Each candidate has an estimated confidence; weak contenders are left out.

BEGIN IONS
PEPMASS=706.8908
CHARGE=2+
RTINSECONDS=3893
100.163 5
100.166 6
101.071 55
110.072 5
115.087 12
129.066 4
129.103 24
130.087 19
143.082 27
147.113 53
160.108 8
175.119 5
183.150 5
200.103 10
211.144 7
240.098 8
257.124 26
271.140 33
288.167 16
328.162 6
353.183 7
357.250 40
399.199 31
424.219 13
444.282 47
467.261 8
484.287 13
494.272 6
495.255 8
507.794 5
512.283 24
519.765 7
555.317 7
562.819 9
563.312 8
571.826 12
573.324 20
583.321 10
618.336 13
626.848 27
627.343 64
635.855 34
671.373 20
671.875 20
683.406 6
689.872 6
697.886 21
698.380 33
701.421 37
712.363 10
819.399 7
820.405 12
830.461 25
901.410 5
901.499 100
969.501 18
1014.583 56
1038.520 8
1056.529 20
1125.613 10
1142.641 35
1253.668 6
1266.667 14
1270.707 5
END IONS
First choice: AAQQLAEKESPIK (secure, 99%)
PTMs: none; Elemental formula: C61H105N17O21; Monoisotopic mass: 1411.7671 Da; Precursor error: -0.0 ppm; Intensity explained: 89%; Cleavages seen: 11 of 12; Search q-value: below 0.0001; From protein: Protein disulfide-isomerase (Pdi, P54399); Precursor neutral mass: 1411.767 Da; Stretches of unproven order: P11-I12
Assigned peaks: 101.071 immonium Q; 115.087 a2; 129.103 y1-H2O; 130.087 y1-NH3; 143.082 b2; 147.113 y1; 183.150 PI-CO internal; 200.103 AQ internal; 211.144 PI internal; 257.124 QQ internal; 271.140 b3; 328.162 AQQ internal; 357.250 y3; 399.199 b4; 444.282 y4; 484.287 a5; 494.272 b5-H2O; 495.255 b5-NH3; 507.794 y9++; 512.283 b5; 519.765 b10-H2O++; 555.317 y5-H2O; 562.819 y10-H2O++; 563.312 y10-NH3++; 571.826 y10++; 573.324 y5; 583.321 b6; 626.848 y11-H2O++; 627.343 y11-NH3++; 635.855 y11++; 671.373 y12++; 671.875 y12++ isotope; 683.406 y6-H2O; 697.886 parent-H2O++; 698.380 parent-NH3++; 701.421 y6; 712.363 b7; 830.461 y7; 901.499 y8; 969.501 b9; 1014.583 y9; 1038.520 b10-H2O; 1056.529 b10; 1125.613 y10-NH3; 1142.641 y10; 1253.668 y11-NH3; 1266.667 b12; 1270.707 y11

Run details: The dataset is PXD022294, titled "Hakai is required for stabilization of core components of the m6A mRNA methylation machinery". Sample organism: Drosophila melanogaster. Sample details: strain: S2R+; material: cells; genotype: control knockdown (lacZ dsRNA). Proteins were cut into peptides with trypsin. Which instrument and fragmentation? Q Exactive Plus and HCD.